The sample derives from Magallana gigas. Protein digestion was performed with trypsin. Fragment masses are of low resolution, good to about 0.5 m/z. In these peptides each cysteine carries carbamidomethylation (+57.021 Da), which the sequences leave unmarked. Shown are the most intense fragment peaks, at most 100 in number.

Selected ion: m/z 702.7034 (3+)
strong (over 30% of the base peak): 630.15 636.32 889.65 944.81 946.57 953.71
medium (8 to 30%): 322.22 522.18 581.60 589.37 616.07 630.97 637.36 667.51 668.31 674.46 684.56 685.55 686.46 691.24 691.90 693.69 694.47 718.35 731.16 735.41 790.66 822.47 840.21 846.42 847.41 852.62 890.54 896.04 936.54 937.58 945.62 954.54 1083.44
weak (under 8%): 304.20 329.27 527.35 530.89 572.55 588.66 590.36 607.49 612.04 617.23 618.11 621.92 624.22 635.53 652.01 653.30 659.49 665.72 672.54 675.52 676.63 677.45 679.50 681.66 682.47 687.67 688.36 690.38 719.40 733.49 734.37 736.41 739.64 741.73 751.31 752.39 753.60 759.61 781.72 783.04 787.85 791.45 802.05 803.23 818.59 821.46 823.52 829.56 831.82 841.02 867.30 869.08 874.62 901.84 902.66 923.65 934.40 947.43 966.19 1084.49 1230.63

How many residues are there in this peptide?
It contains 18 residues.

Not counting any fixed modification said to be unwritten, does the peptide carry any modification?
The answer is no.

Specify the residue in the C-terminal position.
Arginine, R.

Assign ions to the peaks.
y2: 304.20
y4: 589.37
y5: 718.35
y6: 846.42
y13++: 790.66
y14++: 840.21
y15++: 889.65
y16++: 953.71
y16+++: 636.32
b3: 329.27
b5: 527.35
b8: 874.62
b11++: 581.60
b15++: 852.62
y4 iso1: 590.36
y5 iso1: 719.40
y6 iso1: 847.41

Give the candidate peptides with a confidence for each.
TVQVVPHITDAVQEWVER 99%

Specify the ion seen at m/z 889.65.
The ion at m/z 889.65 is y15++, corresponding to the last 15 residues (VVPHITDAVQEWVER), charge 2+.

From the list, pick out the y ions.
y2, y4, y5, y6, y13, y14, y15 and y16.

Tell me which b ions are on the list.
b3, b5, b8, b11 and b15.

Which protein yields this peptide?
CTP synthase (CGI_10026810, K1R0P8), residues 157 to 174; the same sequence is also encoded elsewhere (other genes: 1).